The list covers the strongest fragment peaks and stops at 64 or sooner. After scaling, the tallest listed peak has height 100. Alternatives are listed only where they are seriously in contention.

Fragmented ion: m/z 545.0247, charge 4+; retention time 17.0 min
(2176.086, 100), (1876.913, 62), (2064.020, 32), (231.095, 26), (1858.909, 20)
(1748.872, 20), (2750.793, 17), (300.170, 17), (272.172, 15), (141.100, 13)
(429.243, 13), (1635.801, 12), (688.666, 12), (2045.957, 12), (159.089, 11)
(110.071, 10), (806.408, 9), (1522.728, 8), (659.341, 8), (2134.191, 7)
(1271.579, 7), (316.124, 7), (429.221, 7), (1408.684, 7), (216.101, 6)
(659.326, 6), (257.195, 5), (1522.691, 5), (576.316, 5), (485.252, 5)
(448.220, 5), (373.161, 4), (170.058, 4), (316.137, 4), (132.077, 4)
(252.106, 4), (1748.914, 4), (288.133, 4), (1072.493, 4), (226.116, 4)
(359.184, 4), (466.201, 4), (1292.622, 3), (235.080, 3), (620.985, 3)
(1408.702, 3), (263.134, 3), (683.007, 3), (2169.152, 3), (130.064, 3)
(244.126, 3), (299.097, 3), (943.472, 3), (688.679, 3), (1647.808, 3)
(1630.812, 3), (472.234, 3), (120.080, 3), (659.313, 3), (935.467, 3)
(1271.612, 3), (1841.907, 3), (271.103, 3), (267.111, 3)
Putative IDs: {"IWELLNHAQEHFGKDKPD": 0.99}
Modified residues: none | Precursor error: -0.2 ppm | Cleavages seen: 13 of 17 | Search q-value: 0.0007 | Protein match: Serotransferrin (TF, Q29443) | Protein's organism: Bos taurus | Measured neutral mass: 2176.070 Da | Order not fixed by the main ion series: A8-Q9, G13-D15, P17-D18
Interpreted peaks: 110.071 (H immonium), 120.080 (F immonium), 159.089 (W immonium), 231.095 (y2), 272.172 (a2), 300.170 (b2), 359.184 (y3), 429.221 (b3), 429.243 (GKDK internal), 448.220 (FGKD internal), 466.201 (HAQE internal), 472.234 (y8++), 659.341 (y6), 688.666 (y17+++), 806.408 (y7), 943.472 (y8), 1072.493 (y9), 1271.612 (y11), 1408.684 (y12), 1522.691 (y13), 1635.801 (y14), 1748.872 (y15), 2045.957 (y17-H2O), 2064.020 (y17)

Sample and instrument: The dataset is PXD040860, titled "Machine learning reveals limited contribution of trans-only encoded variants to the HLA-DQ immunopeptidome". The sample was sourced from Homo sapiens. No digest: the peptides were measured without adding a protease. Mass spectrometer used: TripleTOF 5600.